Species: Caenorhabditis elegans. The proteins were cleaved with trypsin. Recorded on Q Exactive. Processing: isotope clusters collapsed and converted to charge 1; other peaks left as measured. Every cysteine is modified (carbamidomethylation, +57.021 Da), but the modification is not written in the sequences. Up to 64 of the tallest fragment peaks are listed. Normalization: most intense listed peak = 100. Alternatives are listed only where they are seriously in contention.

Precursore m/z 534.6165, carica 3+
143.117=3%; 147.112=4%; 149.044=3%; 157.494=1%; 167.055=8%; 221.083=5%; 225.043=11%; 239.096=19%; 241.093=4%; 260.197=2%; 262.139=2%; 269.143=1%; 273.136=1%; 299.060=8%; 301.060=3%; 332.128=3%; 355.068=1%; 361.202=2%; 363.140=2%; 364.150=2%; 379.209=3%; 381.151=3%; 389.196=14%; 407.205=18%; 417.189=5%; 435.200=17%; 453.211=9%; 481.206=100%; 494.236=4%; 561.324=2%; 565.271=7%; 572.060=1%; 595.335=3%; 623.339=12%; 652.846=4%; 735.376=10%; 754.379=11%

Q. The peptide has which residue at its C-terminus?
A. K, lysine.

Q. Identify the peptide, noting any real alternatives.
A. EHNLALGIMAEYIK (confidence 0.99)

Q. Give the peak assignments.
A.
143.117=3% ?; 147.112=4% y1; 149.044=3% ?; 157.494=1% ?; 167.055=8% ?; 221.083=5% ?; 225.043=11% ?; 239.096=19% ?; 241.093=4% ?; 260.197=2% y2; 262.139=2% ?; 269.143=1% ?; 273.136=1% ?; 299.060=8% ?; 301.060=3% ?; 332.128=3% ?; 355.068=1% ?; 361.202=2% ?; 363.140=2% b3-H2O; 364.150=2% ?; 379.209=3% ?; 381.151=3% b3; 389.196=14% ?; 407.205=18% ?; 417.189=5% ?; 435.200=17% ?; 453.211=9% ?; 481.206=100% ?; 494.236=4% b4; 561.324=2% ?; 565.271=7% b5; 572.060=1% ?; 595.335=3% ?; 623.339=12% y5; 652.846=4% ?; 735.376=10% b7; 754.379=11% y6

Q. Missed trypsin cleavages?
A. No missed sites.

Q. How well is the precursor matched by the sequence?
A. Error in ppm: -0.4 (calculated m/z 534.6167).